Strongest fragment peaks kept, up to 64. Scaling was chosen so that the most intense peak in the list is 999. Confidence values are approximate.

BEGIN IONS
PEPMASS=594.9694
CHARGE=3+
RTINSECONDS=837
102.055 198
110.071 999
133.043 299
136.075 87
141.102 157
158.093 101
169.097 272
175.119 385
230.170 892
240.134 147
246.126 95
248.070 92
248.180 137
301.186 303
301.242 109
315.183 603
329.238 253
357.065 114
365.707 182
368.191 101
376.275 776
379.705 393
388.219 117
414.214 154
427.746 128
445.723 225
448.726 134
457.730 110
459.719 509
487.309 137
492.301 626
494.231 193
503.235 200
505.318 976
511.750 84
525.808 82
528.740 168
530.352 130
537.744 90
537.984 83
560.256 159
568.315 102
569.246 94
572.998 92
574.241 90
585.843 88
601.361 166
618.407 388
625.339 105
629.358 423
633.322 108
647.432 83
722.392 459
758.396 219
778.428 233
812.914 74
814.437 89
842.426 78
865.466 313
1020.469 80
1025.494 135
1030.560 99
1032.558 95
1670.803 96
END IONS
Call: [+229.1629]-VYHEC[+57.0215]SC[+57.0215]IEK[+229.1629]
Estimated confidence: very high, 99%
Modifications: a TMT 6/10/11-plex tag on the N-terminus, carbamidomethylation on C5, carbamidomethylation on C7 and a TMT 6/10/11-plex tag on K10; Monoisotopic mass: 1781.8846 Da; Bonds covered: 9 of 9; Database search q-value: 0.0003; Order taken from the database: none
Matched peaks: 102.055 = imm(E), 110.071 = imm(H), 133.043 = imm(C(cam)), 136.075 = imm(Y), 230.170 = cleaved tag, 248.070 = int(C[+57.0215]S), 301.242 = a1, 315.183 = b3++, 329.238 = b1, 376.275 = y1, 379.705 = b4++, 459.719 = b5++, 487.309 = y2-H2O, 492.301 = b2, 494.231 = b6-H2O++, 503.235 = b6++, 505.318 = y2, 574.241 = b7-H2O++, 601.361 = a3, 618.407 = y3, 629.358 = b3, 758.396 = b4, 778.428 = y4, 865.466 = y5, 1025.494 = y6

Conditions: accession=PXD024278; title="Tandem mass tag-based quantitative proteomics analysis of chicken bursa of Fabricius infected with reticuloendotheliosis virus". Sample species: Gallus gallus. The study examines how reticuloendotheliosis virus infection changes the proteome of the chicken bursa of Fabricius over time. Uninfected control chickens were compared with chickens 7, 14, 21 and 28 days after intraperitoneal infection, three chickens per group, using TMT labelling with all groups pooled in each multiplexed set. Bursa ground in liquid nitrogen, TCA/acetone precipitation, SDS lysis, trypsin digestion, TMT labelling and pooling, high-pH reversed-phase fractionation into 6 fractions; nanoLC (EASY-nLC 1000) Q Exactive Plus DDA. The digest was prepared with trypsin. The instrument was Q Exactive Plus, and the fragmentation method was HCD.